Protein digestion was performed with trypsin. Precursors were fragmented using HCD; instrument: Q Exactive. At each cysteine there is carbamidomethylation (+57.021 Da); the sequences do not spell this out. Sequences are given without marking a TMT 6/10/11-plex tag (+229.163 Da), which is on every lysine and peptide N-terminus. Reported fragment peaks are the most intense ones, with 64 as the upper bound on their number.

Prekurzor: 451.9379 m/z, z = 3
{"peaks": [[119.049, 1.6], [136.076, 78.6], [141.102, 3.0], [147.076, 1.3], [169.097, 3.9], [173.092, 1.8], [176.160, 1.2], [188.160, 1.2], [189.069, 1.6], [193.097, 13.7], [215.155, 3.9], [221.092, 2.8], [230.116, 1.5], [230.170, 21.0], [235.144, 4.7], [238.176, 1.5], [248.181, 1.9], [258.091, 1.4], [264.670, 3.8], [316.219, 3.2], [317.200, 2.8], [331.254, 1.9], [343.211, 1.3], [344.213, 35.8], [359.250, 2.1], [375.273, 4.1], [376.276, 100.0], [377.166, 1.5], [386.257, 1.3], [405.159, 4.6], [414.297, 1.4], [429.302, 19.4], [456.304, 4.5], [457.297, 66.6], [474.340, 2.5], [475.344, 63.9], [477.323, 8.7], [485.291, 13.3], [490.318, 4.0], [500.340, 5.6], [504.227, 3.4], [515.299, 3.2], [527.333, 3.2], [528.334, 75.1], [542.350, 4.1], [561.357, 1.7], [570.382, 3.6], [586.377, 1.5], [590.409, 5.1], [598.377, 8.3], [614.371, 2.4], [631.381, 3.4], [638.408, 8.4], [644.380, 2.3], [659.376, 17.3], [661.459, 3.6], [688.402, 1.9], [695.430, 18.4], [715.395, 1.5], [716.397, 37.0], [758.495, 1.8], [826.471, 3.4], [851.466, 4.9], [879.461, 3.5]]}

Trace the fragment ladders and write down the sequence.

The neutral mass calculated from the precursor m/z 451.9379 and charge 3+ is 1352.792 Da.

Beginning at water plus a proton (19.018), read the y ions from the C-terminus:
y1 376.276: +357.258 = K(+229.16)
y2 475.344: +99.068 = V
y3 638.408: +163.064 = Y
y4 695.430: +57.022 = G
y5 826.471: +131.041 = M
Remaining mass between the last y ion and MH+: 527.33 = a gap that this step does not resolve

b series, reading in from the N-terminus, initial value a proton (1.007):
b1 344.213: +343.206 = N with the terminal +229.16
b2 457.297: +113.084 = L/I
b3 528.334: +71.037 = A
b4 659.376: +131.042 = M
b5 716.397: +57.021 = G
b6 879.461: +163.064 = Y
Taking water and the last b ion from MH+ leaves 456.33 = a gap (could be K(+229.16) + V, in either order)

The assignment is NIAMGYVK, and calculation gives its mass as 1352.789 Da. Telling L from I takes more than these masses.

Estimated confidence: 99%
Ion assignments: 136.076: immonium Y, 189.069: internal-MG, 193.097: internal-GY-CO, 221.092: internal-GY, 230.170: intact tag, 238.176: y2 2+, 316.219: a1, 344.213: b1, 359.250: y1-NH3, 376.276: y1, 429.302: a2, 457.297: b2, 475.344: y2, 500.340: a3, 528.334: b3, 631.381: a4, 638.408: y3, 659.376: b4, 688.402: a5, 695.430: y4, 716.397: b5, 826.471: y5, 851.466: a6, 879.461: b6
Probably mixed in: SPAIPALTK [z=3] - 477.323: y2, 485.291: b3, 590.409: y3, 598.377: b4, 758.495: y5